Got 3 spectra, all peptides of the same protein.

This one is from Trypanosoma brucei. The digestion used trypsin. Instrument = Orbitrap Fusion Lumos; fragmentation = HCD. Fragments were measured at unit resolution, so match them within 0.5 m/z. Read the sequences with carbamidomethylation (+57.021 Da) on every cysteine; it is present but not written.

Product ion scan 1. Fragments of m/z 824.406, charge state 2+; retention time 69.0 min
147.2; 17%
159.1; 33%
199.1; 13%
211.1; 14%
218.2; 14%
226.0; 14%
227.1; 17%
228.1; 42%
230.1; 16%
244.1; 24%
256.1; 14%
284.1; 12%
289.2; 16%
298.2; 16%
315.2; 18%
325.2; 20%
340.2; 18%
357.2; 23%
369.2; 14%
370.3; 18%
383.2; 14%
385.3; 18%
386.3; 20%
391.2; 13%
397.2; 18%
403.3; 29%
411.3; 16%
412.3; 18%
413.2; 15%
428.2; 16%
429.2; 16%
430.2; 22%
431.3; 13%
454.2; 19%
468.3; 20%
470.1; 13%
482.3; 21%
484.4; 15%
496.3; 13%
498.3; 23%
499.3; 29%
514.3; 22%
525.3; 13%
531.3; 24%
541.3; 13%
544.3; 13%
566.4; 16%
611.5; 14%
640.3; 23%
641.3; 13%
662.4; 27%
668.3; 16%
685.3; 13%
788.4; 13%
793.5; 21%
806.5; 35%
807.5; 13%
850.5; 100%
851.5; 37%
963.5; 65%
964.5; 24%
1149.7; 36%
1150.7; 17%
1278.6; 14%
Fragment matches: 147.2 (y1+), 218.2 (y2+), 289.2 (y3+), 403.3 (y4+), 531.3 (y5+), 662.4 (y6+), 793.5 (y7+), 397.2 (y7++), 850.5 (y8+), 963.5 (y9+), 1149.7 (y10+), 1278.6 (y11+), 256.1 (b3+), 370.3 (b4+), 499.3 (b5+), 685.3 (b6+), 385.3 (y4-H2O+), 386.3 (y4-NH3+), 482.3 (b5-NH3+), 668.3 (b6-NH3+), 228.1 (a3+), 159.1 (immonium W), 851.5 (y8+ iso1), 964.5 (y9+ iso1), 1150.7 (y10+ iso1)
First choice: AALNEWLGMMQNAAK, probability 99%

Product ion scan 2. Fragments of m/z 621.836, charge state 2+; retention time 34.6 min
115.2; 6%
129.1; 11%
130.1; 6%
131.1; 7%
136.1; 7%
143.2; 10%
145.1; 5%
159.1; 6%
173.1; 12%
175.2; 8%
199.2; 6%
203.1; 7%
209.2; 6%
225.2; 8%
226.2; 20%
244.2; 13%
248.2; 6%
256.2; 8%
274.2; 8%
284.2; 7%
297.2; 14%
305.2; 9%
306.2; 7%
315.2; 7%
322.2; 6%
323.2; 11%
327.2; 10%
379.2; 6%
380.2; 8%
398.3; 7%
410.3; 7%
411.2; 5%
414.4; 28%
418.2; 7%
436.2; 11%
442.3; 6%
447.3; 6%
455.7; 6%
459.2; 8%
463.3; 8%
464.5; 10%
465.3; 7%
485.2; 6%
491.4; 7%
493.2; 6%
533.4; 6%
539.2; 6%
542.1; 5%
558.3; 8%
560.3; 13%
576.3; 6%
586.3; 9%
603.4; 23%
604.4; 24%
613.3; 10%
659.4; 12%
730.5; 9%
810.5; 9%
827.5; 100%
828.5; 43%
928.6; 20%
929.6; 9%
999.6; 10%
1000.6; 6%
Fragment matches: 175.2 (y1+), 322.2 (y2+), 459.2 (y3+), 659.4 (y5+), 730.5 (y6+), 827.5 (y7+), 414.4 (y7++), 928.6 (y8+), 999.6 (y9+), 586.3 (y11++), 143.2 (b2+), 244.2 (b3+), 315.2 (b4+), 305.2 (y2-NH3+), 442.3 (y3-NH3+), 810.5 (y7-NH3+), 226.2 (b3-H2O+), 297.2 (b4-H2O+), 398.3 (b5-H2O+), 115.2 (a2+), 828.5 (y7+ iso1), 929.6 (y8+ iso1), 1000.6 (y9+ iso1)
First choice: AATATPASLHFR, probability 99%

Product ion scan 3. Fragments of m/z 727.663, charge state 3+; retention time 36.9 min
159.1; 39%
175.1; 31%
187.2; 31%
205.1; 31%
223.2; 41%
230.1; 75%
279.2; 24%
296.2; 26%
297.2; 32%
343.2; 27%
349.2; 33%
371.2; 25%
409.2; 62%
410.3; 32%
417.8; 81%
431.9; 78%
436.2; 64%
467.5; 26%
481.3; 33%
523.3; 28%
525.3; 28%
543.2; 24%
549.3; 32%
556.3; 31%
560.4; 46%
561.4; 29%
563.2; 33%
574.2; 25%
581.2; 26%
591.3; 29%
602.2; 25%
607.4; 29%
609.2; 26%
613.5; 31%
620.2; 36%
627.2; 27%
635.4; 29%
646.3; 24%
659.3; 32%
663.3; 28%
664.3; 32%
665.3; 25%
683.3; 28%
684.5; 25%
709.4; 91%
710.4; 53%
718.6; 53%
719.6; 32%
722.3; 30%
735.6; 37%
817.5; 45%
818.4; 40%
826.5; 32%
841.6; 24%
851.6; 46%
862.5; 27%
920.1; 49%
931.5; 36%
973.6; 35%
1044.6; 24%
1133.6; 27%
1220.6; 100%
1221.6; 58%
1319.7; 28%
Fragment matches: 349.2 (y3+), 175.1 (y3++), 436.2 (y4+), 549.3 (y5+), 826.5 (y7+), 973.6 (y8+), 1133.6 (y9+), 1220.6 (y10+), 1319.7 (y11+), 851.6 (y15++), 920.1 (y16++), 230.1 (b2+), 343.2 (b3+), 862.5 (b8+), 431.9 (b8++), 481.3 (b9++), 735.6 (b13++), 1221.6 (y10+ iso1)
First choice: NDIHSASHVSCFNYLSSDK, probability 99%

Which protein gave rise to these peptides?
LicD/FKTN/FKRP nucleotidyltransferase domain-containing protein (Tb11.01.6180, Q381Y0).

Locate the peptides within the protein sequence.
NDIHSASHVSCFNYLSSDK (56-74), AATATPASLHFR (75-86), AALNEWLGMMQNAAK (108-122).

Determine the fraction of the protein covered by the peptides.
11% (46 of 414 residues).